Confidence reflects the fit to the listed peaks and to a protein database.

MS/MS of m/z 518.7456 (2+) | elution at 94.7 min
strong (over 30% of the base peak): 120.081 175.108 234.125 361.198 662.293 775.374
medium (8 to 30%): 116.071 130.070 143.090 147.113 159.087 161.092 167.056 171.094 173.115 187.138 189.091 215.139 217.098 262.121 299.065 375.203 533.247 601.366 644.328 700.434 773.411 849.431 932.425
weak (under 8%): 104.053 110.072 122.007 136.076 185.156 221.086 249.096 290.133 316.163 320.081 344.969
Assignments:
- 361.198: y2
- 533.247: y4
- 662.293: y5
- 775.374: y6
- 262.121: b2
- 375.203: b3
- 234.125: a2
- 120.081: immonium F
Proposed peptides:
1. NFLEGDWR	good, 95%
Mods: none; Molecular formula: C47H65N13O14; Calculated monoisotopic mass: 1035.4774 Da; Mass error: -0.7 ppm; Intensity explained: 50%; Backbone bonds with an ion: 4 of 7; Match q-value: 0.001; Source protein: Endophilin-B2 (SH3GLB2, Q5ZJ81); Taxon: Gallus gallus; Observed mass: 1035.477 Da

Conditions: The origin of the sample is Gallus gallus. Conditions of this sample: strain: specific-pathogen-free White Leghorn; material: spleen; time: 4 days post-infection. Protease used: trypsin. Measurements were performed with Q Exactive as the instrument.